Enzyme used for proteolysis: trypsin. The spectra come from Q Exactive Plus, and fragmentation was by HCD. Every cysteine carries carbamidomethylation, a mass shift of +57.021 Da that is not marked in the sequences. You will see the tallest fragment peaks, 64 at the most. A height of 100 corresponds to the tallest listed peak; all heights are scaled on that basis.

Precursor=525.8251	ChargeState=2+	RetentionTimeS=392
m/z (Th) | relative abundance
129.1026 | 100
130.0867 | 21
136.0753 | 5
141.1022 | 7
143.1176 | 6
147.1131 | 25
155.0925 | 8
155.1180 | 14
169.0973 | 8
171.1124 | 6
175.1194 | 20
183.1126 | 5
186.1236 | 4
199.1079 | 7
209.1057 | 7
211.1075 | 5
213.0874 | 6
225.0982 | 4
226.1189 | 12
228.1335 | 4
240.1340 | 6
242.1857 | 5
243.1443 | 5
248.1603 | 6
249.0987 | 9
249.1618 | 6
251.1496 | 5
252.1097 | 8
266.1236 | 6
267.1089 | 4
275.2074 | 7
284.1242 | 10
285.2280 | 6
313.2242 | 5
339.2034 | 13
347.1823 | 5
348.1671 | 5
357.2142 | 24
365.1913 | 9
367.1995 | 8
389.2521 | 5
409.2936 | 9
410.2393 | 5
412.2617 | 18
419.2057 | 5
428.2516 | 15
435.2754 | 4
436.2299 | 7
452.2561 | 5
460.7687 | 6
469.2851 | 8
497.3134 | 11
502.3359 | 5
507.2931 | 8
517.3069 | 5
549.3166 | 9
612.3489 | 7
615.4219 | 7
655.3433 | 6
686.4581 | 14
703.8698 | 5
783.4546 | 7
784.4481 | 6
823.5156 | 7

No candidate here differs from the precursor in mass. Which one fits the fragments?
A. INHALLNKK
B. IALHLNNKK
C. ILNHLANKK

INHALLNKK, choice A.

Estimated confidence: 0.99
Ions assigned:
ion	m/z
y1	147.1131
y2	275.2074
y3	389.2521
y4	502.3359
y5	615.4219
y6	686.4581
y7	823.5156
y7(2+)	412.2617
y8(2+)	469.2851
b2	228.1335
b3	365.1913
b4	436.2299
b5	549.3166
y1-H2O	129.1026
y1-NH3	130.0867
y8-NH3(2+)	460.7687
b2-NH3	211.1075
b3-H2O	347.1823
b3-NH3	348.1671
b4-NH3	419.2057
prec-NH3(2+)	517.3069
int HALL	435.2754